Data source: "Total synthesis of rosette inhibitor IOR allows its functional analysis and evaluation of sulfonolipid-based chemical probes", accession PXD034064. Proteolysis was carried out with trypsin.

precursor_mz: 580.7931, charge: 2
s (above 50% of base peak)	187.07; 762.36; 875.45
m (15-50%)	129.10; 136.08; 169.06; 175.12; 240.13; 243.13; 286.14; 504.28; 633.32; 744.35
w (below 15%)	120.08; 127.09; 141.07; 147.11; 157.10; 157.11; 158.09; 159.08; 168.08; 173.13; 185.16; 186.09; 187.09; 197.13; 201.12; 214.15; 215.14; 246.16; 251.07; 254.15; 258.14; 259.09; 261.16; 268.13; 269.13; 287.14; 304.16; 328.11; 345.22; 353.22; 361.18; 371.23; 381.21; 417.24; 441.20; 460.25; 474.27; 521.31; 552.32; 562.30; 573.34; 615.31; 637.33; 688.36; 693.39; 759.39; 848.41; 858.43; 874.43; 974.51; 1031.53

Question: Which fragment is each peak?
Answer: 175.12 y1 | 304.16 y2 | 417.24 y3 | 504.28 y4 | 633.32 y5 | 762.36 y6 | 875.45 y7 | 974.51 y8 | 1031.53 y9 | 187.07 b2 | 286.14 b3 | 157.11 y1-H2O | 158.09 y1-NH3 | 287.14 y2-NH3 | 615.31 y5-H2O | 169.06 b2-H2O | 268.13 b3-H2O | 381.21 b4-H2O | 159.08 a2 | 258.14 a3 | 129.10 internal GV-CO | 157.10 internal GV | 173.13 internal SL-CO | 201.12 internal SL | 215.14 internal IE-CO | 243.13 internal IE | 259.09 internal EE

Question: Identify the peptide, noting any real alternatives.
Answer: EGVIEESLER
Confidence: very strong, 99%

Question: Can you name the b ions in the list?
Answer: b2 and b3.

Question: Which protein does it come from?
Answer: dihydropyrimidinase (PTSG_03979, F2U7F5, Salpingoeca rosetta), residues 435 to 444.